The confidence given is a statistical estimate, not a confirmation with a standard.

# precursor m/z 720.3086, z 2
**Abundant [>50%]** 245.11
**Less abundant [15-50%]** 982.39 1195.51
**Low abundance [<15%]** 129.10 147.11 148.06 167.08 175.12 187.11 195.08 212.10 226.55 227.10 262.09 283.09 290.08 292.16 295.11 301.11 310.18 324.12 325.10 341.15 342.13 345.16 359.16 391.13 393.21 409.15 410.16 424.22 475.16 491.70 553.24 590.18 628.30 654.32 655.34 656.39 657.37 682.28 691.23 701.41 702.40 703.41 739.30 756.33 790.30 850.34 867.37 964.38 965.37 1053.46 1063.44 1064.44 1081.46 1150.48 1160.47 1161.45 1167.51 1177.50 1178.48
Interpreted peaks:
148.06 → y1
212.10 → internal NP
227.10 → y2-H2O
245.11 → y2
262.09 → internal TC[Carbamidomethyl]
290.08 → internal C[Carbamidomethyl]E
292.16 → b2
301.11 → internal GQD
341.15 → y3-H2O
342.13 → y3-NH3
359.16 → y3
391.13 → internal TC[Carbamidomethyl]E
393.21 → b3
475.16 → internal C[Carbamidomethyl]EGQ
491.70 → b8++
553.24 → b4
682.28 → b5
739.30 → b6
850.34 → b7-NH3
867.37 → b7
964.38 → b8-H2O
965.37 → b8-NH3
982.39 → b8
1053.46 → a9
1063.44 → b9-H2O
1064.44 → b9-NH3
1081.46 → b9
1167.51 → a10
1177.50 → b10-H2O
1178.48 → b10-NH3
1195.51 → b10
Candidate sequences: {"KYTC[Carbamidomethyl]EGQDVNPE": "99%"}
Modified residues: carbamidomethylation on C4
Formula: C59H90N16O24S
Monoisotopic mass: 1438.6035 Da
Share of listed intensity explained: 74%
Cleavages seen: 10 of 11
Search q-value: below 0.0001
Taxon: Fervidobacterium pennivorans
Observed mass: 1438.603 Da
Stretches of unproven order: K1-Y2

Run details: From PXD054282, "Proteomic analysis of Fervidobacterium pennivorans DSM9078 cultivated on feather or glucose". Biological source: Fervidobacterium pennivorans DSM 9078. Conditions of this sample: strain: DSM 9078; genome: CP003260. For digestion, trypsin was used. Acquisition was done on Orbitrap Exploris 480.